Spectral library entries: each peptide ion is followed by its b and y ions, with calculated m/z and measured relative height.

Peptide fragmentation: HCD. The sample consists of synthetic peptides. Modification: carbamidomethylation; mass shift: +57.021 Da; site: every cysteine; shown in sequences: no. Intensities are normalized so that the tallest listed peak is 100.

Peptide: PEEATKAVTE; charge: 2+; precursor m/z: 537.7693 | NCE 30
148.06 30 y1+ | 227.10 100 b2+ | 249.11 87 y2+ | 356.15 35 b3+
648.36 21 y6+ | 719.39 39 y7+ | 727.36 19 b7+ | 826.43 33 b8+
848.44 59 y8+ | 977.48 41 y9+

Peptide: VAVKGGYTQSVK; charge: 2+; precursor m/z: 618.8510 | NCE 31
147.11 24 y1+ | 171.11 37 b2+ | 246.18 6 y2+ | 270.18 9 b3+
333.21 9 y3+ | 398.28 2 b4+ | 455.30 4 b5+ | 461.27 2 y4+
484.26 61 y9++ | 496.26 3 b10++ | 533.80 38 y10++ | 562.32 5 y5+
569.32 26 y11++ | 675.38 3 b7+ | 725.38 3 y6+ | 776.43 5 b8+
782.40 11 y7+ | 839.43 100 y8+ | 904.49 2 b9+ | 967.52 40 y9+
991.52 5 b10+ | 1066.59 13 y10+ | 1090.59 5 b11+

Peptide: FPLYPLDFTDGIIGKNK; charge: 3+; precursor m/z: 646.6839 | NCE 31
147.11 11 y1+ | 245.13 31 b2+ | 261.16 22 y2+ | 280.18 10 y5++
336.72 3 y6++ | 358.21 19 b3+ | 365.23 14 y7++ | 389.25 6 y3+
422.75 6 y8++ | 446.27 50 y4+ | 473.27 9 y9++ | 521.28 23 b4+
546.81 7 y10++ | 559.36 58 y5+ | 604.32 8 y11++ | 618.33 5 b5+
660.86 5 y12++ | 672.44 7 y6+ | 709.39 100 y13++ | 729.46 29 y7+
731.41 6 b6+ | 790.92 50 y14++ | 844.49 26 y8+ | 846.44 36 b7+
847.46 25 y15++ | 895.99 7 y16++ | 945.54 19 y9+ | 993.51 9 b8+
1092.60 7 y10+ | 1207.63 15 y11+ | 1266.60 8 b11+ | 1320.72 4 y12+
1379.69 2 b12+ | 1417.77 8 y13+

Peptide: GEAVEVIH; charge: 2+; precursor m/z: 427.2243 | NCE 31
156.08 100 y1+ | 187.07 75 b2+ | 258.11 22 b3+ | 269.16 53 y2+
368.23 14 y3+ | 497.27 31 y4+ | 596.34 12 y5+ | 667.38 23 y6+

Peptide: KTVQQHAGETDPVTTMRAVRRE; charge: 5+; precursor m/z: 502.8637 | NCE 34
148.06 11 y1+ | 230.15 2 b2+ | 304.16 2 y2+ | 340.19 1 y8+++
361.70 9 b6++ | 373.87 2 y9+++ | 397.22 3 b7++ | 425.73 1 b8++
439.25 100 y11+++ | 457.28 1 b4+ | 477.59 3 y12+++ | 490.25 5 b9++
509.78 3 y8++ | 511.27 4 y13+++ | 540.78 2 b10++ | 554.29 3 y14+++
560.31 23 y9++ | 573.29 15 y15+++ | 585.34 8 b5+ | 596.97 8 y16+++
598.29 16 b11++ | 609.84 5 y10++ | 627.65 2 b17+++ | 642.66 6 y17+++
646.82 1 b12++ | 658.37 27 y11++ | 685.34 1 y18+++ | 715.88 3 y12++
728.03 3 y19+++ | 761.05 1 y20+++ | 766.40 5 y13++ | 830.93 1 y14++
859.44 4 y15++ | 894.95 2 y16++

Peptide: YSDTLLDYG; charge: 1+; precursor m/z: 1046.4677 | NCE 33
239.10 34 y2+ | 251.10 65 b2+ | 366.13 60 b3+ | 467.18 100 b4+
580.26 76 b5+ | 693.35 16 b6+ | 808.37 12 b7+

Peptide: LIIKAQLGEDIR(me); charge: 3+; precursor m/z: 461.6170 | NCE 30
189.13 12 y1+ | 227.18 21 b2+ | 302.22 100 y2+ | 340.26 1 b3+
417.25 11 y3+ | 522.30 44 y9++ | 539.39 1 b5+ | 546.29 9 y4+
578.84 43 y10++ | 603.31 56 y5+ | 635.38 9 y11++ | 667.45 9 b6+
716.39 28 y6+ | 844.45 20 y7+ | 915.49 81 y8+ | 1043.58 9 y9+

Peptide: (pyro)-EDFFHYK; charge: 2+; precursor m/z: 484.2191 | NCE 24
147.11 28 y1+ | 227.07 7 b2+ | 297.66 10 y4++ | 310.18 95 y2+
371.19 91 y5++ | 374.13 22 b3+ | 428.70 10 y6++ | 447.24 100 y3+
521.20 3 b4+ | 594.30 59 y4+ | 658.26 54 b5+ | 741.37 10 y5+
821.33 17 b6+

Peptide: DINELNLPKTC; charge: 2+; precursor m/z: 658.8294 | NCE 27
179.05 9 y1+ | 229.12 14 b2+ | 280.10 12 y2+ | 343.16 17 b3+
408.19 7 y3+ | 472.20 32 b4+ | 505.24 100 y4+ | 544.77 3 y9++
585.29 8 b5+ | 618.33 20 y5+ | 699.33 6 b6+ | 732.37 40 y6+
812.41 13 b7+ | 845.45 24 y7+ | 974.50 9 y8+ | 1088.54 13 y9+
1138.61 2 b10+

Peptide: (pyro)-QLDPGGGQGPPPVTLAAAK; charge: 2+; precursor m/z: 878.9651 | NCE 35
147.11 33 y1+ | 218.15 32 y2+ | 225.12 8 b2+ | 289.19 26 y3+
340.15 10 b3+ | 360.22 28 y4+ | 434.27 6 y9++ | 437.20 24 b4+
473.31 16 y5+ | 482.79 12 y10++ | 494.22 27 b5+ | 551.25 27 b6+
574.36 32 y6+ | 608.27 12 b7+ | 709.39 50 y16++ | 736.33 2 b8+
770.48 24 y8+ | 793.35 21 b9+ | 867.53 51 y9+ | 964.58 100 y10+
1021.60 93 y11+ | 1149.66 3 y12+ | 1206.68 10 y13+ | 1263.71 6 y14+
1320.73 4 y15+

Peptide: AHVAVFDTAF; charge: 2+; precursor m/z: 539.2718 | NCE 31
166.09 100 y1+ | 209.10 16 b2+ | 237.12 27 y2+ | 308.17 23 b3+
338.17 2 y3+ | 370.69 4 b7++ | 379.21 28 b4+ | 421.21 12 b8++
478.28 57 b5+ | 625.35 31 b6+ | 740.37 35 b7+ | 841.42 32 b8+
912.46 14 b9+

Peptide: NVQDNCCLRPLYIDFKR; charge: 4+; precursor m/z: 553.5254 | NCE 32
175.12 58 y1+ | 214.12 60 b2+ | 225.64 50 y3++ | 283.16 10 y4++
303.21 18 y2+ | 339.70 15 y5++ | 342.18 12 b3+ | 421.23 12 y6++
440.93 8 y10+++ | 450.28 80 y3+ | 526.30 32 y8++ | 565.31 95 y4+
585.63 10 y13+++ | 604.35 100 y9++ | 623.97 8 y14+++ | 660.89 48 y10++
666.66 10 y15+++ | 678.39 58 y5+ | 740.91 98 y11++ | 820.92 80 y12++
841.46 48 y6+ | 877.95 70 y13++ | 935.46 58 y14++ | 954.54 12 y7+
1051.59 65 y8+

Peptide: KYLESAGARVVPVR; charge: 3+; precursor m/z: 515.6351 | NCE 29
175.12 12 y1+ | 292.17 8 b2+ | 371.24 4 y3+ | 405.25 3 b3+
427.27 2 y8++ | 462.79 3 y9++ | 470.31 2 y4+ | 488.76 1 b9++
506.31 23 y10++ | 569.38 2 y5+ | 570.83 30 y11++ | 587.83 2 b11++
627.37 93 y12++ | 685.89 2 b13++ | 708.90 100 y13++